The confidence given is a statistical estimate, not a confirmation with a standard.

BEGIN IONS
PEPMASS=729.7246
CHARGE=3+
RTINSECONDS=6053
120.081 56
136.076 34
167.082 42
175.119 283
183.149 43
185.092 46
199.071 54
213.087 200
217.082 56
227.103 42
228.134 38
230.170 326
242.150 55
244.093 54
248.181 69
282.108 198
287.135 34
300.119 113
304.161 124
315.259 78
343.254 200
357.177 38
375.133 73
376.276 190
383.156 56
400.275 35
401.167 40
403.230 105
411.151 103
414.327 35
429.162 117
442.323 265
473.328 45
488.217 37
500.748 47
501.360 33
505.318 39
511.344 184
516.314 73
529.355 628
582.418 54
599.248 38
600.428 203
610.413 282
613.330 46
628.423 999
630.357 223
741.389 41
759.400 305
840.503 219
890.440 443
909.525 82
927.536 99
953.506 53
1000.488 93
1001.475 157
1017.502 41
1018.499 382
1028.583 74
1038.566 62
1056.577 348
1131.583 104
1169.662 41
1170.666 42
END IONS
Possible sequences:
#1 [+229.1629]-LVSVPDSEIQMENLVER: secure, 99%
Modified residues: a TMT 6/10/11-plex tag on the N-terminus
Calculated monoisotopic mass: 2186.1456 Da
Error: +2.9 ppm
Matched intensity: 89%
Backbone bonds with an ion: 15 of 16
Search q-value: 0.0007
Protein match: Phosphatidylinositol 3-kinase catalytic subunit type 3 (Pi3K59F, P91635)
Protein's organism: Drosophila melanogaster
Identified fragments:
y1 175.12
internal PD-CO 185.09
internal SE-H2O 199.07
internal PD 213.09
internal SE 217.08
internal NL 228.13
whole tag 230.17
internal IQ 242.15
internal EN 244.09
internal PDS-H2O 282.11
y2-NH3 287.14
internal PDS 300.12
y2 304.16
a1 315.26
b1 343.25
internal ENL 357.18
internal MEN 375.13
y3 403.23
a2 414.33
internal PDSE 429.16
b2 442.32
internal MENL 488.22
y8-H2O 2+ 500.75
a3 501.36
b3-H2O 511.34
y4 516.31
b3 529.36
a4 600.43
b4-H2O 610.41
y5-NH3 613.33
b4 628.42
y5 630.36
y6-H2O 741.39
y6 759.40
b6 840.50
y7 890.44
b7-H2O 909.53
b7 927.54
y8-H2O 1000.49
y8-NH3 1001.48
y8 1018.50
a8 1028.58
b8-H2O 1038.57
b8 1056.58
y9 1131.58
b9 1169.66
b9 13C 1170.67

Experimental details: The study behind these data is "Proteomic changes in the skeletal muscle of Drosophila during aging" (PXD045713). Biological source: Drosophila melanogaster. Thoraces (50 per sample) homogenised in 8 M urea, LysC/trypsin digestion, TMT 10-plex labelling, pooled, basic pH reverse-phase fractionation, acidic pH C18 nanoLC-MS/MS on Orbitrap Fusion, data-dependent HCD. The sample: run type: fraction series; strain: w1118; material: thorax (skeletal muscle), male; mixed conditions: age 1 week and 8 weeks; fraction: 15. Enzyme used for proteolysis: trypsin. Instrument: Orbitrap Fusion; fragmentation: HCD.